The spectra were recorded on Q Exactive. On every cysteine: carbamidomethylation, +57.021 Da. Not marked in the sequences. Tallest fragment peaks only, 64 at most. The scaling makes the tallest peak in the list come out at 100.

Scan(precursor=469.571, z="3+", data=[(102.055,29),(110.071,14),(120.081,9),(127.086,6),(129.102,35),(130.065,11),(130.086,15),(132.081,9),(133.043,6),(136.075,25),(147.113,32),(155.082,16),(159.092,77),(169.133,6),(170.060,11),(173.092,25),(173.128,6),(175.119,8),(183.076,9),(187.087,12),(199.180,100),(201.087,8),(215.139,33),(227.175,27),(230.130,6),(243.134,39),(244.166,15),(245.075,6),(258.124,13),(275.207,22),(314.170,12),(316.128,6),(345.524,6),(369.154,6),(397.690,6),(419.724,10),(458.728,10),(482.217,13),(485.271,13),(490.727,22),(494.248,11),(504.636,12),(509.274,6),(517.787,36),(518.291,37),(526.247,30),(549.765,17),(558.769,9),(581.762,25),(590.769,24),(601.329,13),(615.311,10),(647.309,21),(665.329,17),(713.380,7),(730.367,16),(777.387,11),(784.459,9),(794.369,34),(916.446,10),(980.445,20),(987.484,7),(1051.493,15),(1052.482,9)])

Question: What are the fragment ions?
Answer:
- y1 +K, 147.11
- y2 +K, 275.21
- y4 +NE, 518.29
- y5 +M(ox), 665.33
- y6 +E, 794.37
- y6++, 397.69
- y7 +W, 980.45
- y7++, 490.73
- y8 +A, 1051.49
- y8++, 526.25
- y9++ +E, 590.77
- y10++ +L, 647.31
- b2 +IL, 227.18
- y1-H2O, 129.10
- y1-NH3, 130.09
- y5-CH4SO, 601.33
- y6-CH4SO, 730.37
- y7-CH4SO, 916.45
- y7-CH4SO++, 458.73
- y7-NH3++, 482.22
- y8-CH4SO, 987.48
- y8-CH4SO++, 494.25
- y9-CH4SO++, 558.77
- y9-H2O++, 581.76
- y10-CH4SO++, 615.31
- a2, 199.18
- int(EA-CO), 173.09
- int(EA-H2O), 183.08
- int(EA), 201.09
- int(LE-CO), 215.14
- int(AW-CO), 230.13
- int(LE), 243.13
- int(AW), 258.12
- int(LEA), 314.17
- int(WE), 316.13
- imm(E), 102.06
- imm(W), 159.09
- y8 isotope, 1052.48

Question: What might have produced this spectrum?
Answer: ILEAWEM(ox)NEKK, 99%

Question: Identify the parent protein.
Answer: Serine/threonine-protein phosphatase 6 regulatory subunit 3 (PPP6R3, Q5H9R7), residues 437 to 447.

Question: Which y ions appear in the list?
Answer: y1, y2, y4, y5, y6, y7, y8, y9 and y10.